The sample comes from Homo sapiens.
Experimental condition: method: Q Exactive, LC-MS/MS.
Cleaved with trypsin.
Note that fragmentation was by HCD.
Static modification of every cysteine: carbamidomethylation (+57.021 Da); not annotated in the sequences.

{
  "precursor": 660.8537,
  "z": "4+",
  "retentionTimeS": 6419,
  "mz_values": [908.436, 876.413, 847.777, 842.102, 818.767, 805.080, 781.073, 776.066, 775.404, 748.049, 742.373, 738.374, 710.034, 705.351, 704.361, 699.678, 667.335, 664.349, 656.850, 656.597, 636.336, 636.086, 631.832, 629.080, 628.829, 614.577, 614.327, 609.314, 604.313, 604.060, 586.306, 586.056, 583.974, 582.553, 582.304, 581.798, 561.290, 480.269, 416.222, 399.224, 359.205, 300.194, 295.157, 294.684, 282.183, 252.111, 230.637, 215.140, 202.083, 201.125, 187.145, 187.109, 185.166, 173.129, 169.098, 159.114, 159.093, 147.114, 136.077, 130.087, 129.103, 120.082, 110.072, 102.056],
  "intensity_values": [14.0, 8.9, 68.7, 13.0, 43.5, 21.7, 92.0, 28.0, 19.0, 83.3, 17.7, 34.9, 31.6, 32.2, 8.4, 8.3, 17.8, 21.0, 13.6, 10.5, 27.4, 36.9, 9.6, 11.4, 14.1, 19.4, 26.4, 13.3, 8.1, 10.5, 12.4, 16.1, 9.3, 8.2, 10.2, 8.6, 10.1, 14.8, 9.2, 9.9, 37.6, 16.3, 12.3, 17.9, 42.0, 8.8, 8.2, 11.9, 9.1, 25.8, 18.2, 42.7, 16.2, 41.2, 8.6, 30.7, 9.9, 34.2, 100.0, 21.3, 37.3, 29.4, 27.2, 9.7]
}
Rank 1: VSIVNHLEFLRDEELEERREK - 99%
PTMs: none; Calculated mass: 2639.3667 Da; Precursor error: +7.2 ppm; Bond coverage: 11 of 20; From protein: E3 ubiquitin-protein ligase HUWE1 (HUWE1, Q7Z6Z7); Residues: 2672-2692; Protein's organism: Homo sapiens; Measured neutral mass: 2639.386 Da; Residues the ladder does not order: L7-D12, L15-E16, R18-E20
Fragment ions: imm. E 102.06, imm. H 110.07, imm. F 120.08, y1-H2O+ 129.10, y1-NH3+ 130.09, y1+ 147.11, a2+ 159.11, b2-H2O+ 169.10, internal-SI-CO 173.13, b2+ 187.11, internal-SI 201.13, internal-NH 252.11, b3-H2O+ 282.18, y4++ 294.68, b3+ 300.19, y5++ 359.21, y7++ 480.27, b14+++ 561.29, y18++++ 586.06, y18++++ isotope 586.31, y9++ 609.31, y19++++ 614.33, y19++++ isotope 614.58, y20++++ 636.09, y20++++ isotope 636.34, precursor-NH3++++ 656.60, precursor-NH3++++ isotope 656.85, y15+++ 664.35, y16+++ 710.03, y17+++ 748.05, y18+++ 781.07, y19+++ 818.77, y20+++ 847.78